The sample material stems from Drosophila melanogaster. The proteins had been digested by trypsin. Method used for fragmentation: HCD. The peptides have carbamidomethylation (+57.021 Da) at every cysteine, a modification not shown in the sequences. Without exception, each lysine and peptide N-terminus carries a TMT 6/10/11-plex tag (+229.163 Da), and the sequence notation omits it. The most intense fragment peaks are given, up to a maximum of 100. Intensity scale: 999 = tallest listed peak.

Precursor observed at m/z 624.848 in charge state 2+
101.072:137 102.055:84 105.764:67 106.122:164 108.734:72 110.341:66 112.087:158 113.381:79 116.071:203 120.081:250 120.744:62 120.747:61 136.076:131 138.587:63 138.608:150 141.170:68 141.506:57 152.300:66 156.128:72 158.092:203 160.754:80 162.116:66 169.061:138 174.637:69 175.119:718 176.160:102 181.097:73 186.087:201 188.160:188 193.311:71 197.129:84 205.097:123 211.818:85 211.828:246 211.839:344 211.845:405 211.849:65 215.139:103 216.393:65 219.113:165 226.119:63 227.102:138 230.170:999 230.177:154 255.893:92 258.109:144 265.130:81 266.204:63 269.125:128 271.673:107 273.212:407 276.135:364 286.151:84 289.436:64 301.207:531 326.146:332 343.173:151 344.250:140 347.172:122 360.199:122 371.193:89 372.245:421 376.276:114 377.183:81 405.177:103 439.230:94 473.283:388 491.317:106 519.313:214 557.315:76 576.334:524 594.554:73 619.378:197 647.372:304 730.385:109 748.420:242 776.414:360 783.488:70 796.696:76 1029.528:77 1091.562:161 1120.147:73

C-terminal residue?
Arginine, symbol R.

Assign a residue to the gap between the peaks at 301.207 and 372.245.
A difference of 71.038 is observed; it matches alanine (A), residue mass 71.037.

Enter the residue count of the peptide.
The peptide is 10 residues long.

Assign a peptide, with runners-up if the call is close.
{"AAFGAEIGQR": "99%"}

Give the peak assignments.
{"175.119": "y1", "360.199": "y3", "473.283": "y4", "730.385": "y7", "439.230": "y8(2+)", "301.207": "b1", "372.245": "b2", "519.313": "b3", "576.334": "b4", "647.372": "b5", "776.414": "b6", "158.092": "y1-NH3", "286.151": "y2-NH3", "343.173": "y3-NH3", "273.212": "a1", "344.250": "a2", "491.317": "a3", "619.378": "a5", "748.420": "a6", "258.109": "internal GAE", "276.135": "internal AFG", "347.172": "internal AFGA", "371.193": "internal GAEI", "405.177": "internal FGAE", "101.072": "imm(Q)", "102.055": "imm(E)", "112.087": "imm(R-NH3)", "120.081": "imm(F)", "230.170": "whole tag"}

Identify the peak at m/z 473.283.
m/z 473.283 corresponds to y4, i.e. the last 4 residues (IGQR), charge 1+.

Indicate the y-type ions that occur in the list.
y1, y3, y4, y7 and y8.

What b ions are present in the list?
b1, b2, b3, b4, b5 and b6.